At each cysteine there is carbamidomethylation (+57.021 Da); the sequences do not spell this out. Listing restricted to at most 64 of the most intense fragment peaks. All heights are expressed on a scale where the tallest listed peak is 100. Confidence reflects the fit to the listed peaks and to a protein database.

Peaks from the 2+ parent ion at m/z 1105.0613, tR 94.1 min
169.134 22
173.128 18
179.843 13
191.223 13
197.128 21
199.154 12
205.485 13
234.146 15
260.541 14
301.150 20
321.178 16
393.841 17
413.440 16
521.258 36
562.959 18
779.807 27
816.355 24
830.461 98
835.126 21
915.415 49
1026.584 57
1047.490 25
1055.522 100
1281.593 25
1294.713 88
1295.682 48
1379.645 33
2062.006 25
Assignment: VPPFNSSGEPGNPVPLVAESSK (strong)
Modifications: none
Elemental formula: C98H153N25O33
Precursor error: +0.8 ppm
Matched intensity: 60%
Backbone bonds with an ion: 8 of 21
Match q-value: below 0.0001
Peak labels:
169.134 22 a2+
173.128 18 ?
179.843 13 ?
191.223 13 ?
197.128 21 b2+
199.154 12 ?
205.485 13 ?
234.146 15 y2+
260.541 14 ?
301.150 20 ?
321.178 16 y3+
393.841 17 ?
413.440 16 ?
521.258 36 y5+
562.959 18 ?
779.807 27 ?
816.355 24 ?
830.461 98 y8+
835.126 21 ?
915.415 49 b9+
1026.584 57 y10+
1047.490 25 ?
1055.522 100 y21++
1281.593 25 ?
1294.713 88 y13+
1295.682 48 ?
1379.645 33 b14+
2062.006 25 ?

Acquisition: Material from Mus musculus was analysed. Experimental condition: material: retina; genotype: Pde6b rd10 homozygous; health: retinitis pigmentosa model; time: postnatal day 38; setting: dark rearing to postnatal day 28, then cyclic light rearing for 9 days; sex: female. Cleaved with trypsin. The measurements used Q Exactive as the mass spectrometer and HCD for fragmentation.